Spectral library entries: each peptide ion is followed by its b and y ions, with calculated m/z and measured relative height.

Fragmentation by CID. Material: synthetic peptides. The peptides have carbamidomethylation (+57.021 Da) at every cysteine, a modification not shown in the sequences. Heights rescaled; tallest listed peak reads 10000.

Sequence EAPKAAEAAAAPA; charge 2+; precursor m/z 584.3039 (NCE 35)
(187.108;3101)(y2+) (201.087;200)(b2+) (258.145;500)(y3+) (329.182;100)(y4+) (400.219;200)(y5+)
(455.735;1300)(b10++) (471.256;200)(y6+) (484.264;900)(y11++) (491.254;1500)(b11++) (497.272;100)(b5+)
(539.780;400)(b12++) (568.309;1100)(b6+) (600.299;400)(y7+) (697.352;200)(b7+) (768.389;200)(b8+)
(839.426;400)(b9+) (910.463;900)(b10+) (967.521;500)(y11+) (981.500;10000)(b11+)

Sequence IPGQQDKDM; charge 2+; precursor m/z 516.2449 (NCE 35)
(211.144;200)(b2+) (265.085;400)(y2+) (393.180;500)(y3+) (396.224;200)(b4+) (411.177;200)(y7++)
(441.719;2600)(b8++) (459.703;10000)(y8++) (508.207;1200)(y4+) (636.266;300)(y5+) (639.310;400)(b6+)
(764.324;100)(y6+) (767.405;1000)(b7+) (821.346;1000)(y7+) (882.432;300)(b8+) (918.399;900)(y8+)

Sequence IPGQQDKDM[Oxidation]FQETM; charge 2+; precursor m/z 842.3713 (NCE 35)
(380.149;357)(y3+) (396.224;714)(b4+) (508.207;536)(y4+) (524.283;1250)(b5+) (588.771;357)(b10++)
(639.310;2142)(b6+) (644.763;1071)(y10++) (652.801;1964)(b11++) (655.276;714)(y5+) (708.792;1786)(y11++)
(717.322;3928)(b12++) (737.303;1071)(y12++) (767.405;5181)(b7+) (785.829;10000)(y13++) (802.311;1608)(y6+)
(882.432;1786)(b8+) (917.338;357)(y7+) (1029.467;1071)(b9+) (1045.433;1608)(y8+) (1160.460;2856)(y9+)
(1176.535;1608)(b10+) (1288.518;2322)(y10+) (1304.594;1608)(b11+) (1433.637;536)(b12+) (1473.599;893)(y12+)

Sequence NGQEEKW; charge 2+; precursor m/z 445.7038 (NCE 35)
(172.072;220)(b2+) (205.097;7251)(y1+) (300.130;330)(b3+) (333.192;10000)(y2+) (343.659;659)(b6++)
(360.172;549)(y5++) (388.682;769)(y6++) (429.173;2087)(b4+) (462.235;1208)(y3+) (558.215;2087)(b5+)
(591.277;989)(y4+) (686.310;2747)(b6+) (719.336;439)(y5+)

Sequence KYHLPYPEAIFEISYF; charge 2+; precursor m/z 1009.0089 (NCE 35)
(329.150;300)(y2+) (416.182;400)(y3+) (429.224;400)(b3+) (514.764;500)(b8++) (529.266;700)(y4+)
(542.309;2100)(b4+) (550.282;300)(b9++) (606.824;600)(b10++) (639.361;300)(b5+) (658.308;400)(y5+)
(680.358;700)(b11++) (744.880;3201)(b12++) (801.422;6001)(b13++) (802.425;2600)(b6+) (805.377;900)(y6+)
(844.938;5698)(b14++) (863.430;300)(y14++) (899.477;400)(b7+) (918.461;3401)(y7+) (926.469;10000)(b15++)
(944.961;600)(y15++) (989.498;400)(y8+) (1028.520;700)(b8+) (1099.557;1100)(b9+) (1212.641;2800)(b10+)
(1215.593;1600)(y10+) (1359.710;1300)(b11+) (1378.656;100)(y11+) (1475.709;2200)(y12+) (1488.752;1400)(b12+)
(1588.793;400)(y13+) (1601.836;1300)(b13+) (1688.868;400)(b14+) (1725.852;300)(y14+)

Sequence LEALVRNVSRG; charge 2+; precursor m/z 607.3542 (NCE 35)
(243.134;700)(b2+) (314.171;700)(b3+) (319.172;200)(y3+) (418.241;300)(y4+) (427.255;100)(b4+)
(450.772;200)(y8++) (486.291;10000)(y9++) (491.788;200)(b9++) (526.324;100)(b5+) (532.284;800)(y5+)
(550.812;300)(y10++) (569.838;1899)(b10++) (682.425;400)(b6+) (796.468;300)(b7+) (895.536;500)(b8+)
(982.568;300)(b9+)

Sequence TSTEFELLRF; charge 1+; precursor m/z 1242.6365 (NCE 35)
(548.355;3601)(y4+) (677.398;2200)(y5+) (695.288;300)(b6+) (808.372;500)(b7+) (824.466;10000)(y6+)
(921.456;700)(b8+) (953.509;1000)(y7+) (1054.557;1400)(y8+) (1077.557;7700)(b9+) (1141.589;1100)(y9+)